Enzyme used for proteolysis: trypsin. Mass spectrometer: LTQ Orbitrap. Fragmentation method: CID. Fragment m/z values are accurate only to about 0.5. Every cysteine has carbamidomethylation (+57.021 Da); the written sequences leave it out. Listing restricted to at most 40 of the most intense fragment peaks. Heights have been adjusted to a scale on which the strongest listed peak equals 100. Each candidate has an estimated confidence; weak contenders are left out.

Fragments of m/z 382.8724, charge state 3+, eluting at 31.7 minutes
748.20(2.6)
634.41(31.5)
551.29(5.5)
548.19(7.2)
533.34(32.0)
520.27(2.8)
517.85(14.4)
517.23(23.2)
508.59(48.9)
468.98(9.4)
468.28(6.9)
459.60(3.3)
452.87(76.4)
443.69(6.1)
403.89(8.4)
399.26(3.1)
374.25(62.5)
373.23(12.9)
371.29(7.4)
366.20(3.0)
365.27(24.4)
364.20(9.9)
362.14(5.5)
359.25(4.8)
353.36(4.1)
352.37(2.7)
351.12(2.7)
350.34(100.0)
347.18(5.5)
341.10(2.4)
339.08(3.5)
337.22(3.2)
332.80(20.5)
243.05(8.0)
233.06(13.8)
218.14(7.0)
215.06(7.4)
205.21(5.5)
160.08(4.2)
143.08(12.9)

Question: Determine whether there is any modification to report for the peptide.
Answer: Yes. The peptide carries the following: phosphorylation on S6.

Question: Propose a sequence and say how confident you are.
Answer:
1. IERPVS(+79.97)PLR: 90%

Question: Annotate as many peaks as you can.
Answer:
  215.06 a2
  243.05 b2
  332.80 b6-H3PO4(2+)
  350.34 p-H3PO4(3+)
  371.29 a3
  399.26 b3
  403.89 y7-H3PO4(2+)
  452.87 y7(2+)
  517.23 y8(2+)

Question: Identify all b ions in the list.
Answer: b2 and b3.

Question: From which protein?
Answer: Beta-gamma crystallin domain containing 3 (Crybg3, A0A338P6N4), residues 1762 to 1770.

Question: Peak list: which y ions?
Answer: y7 and y8.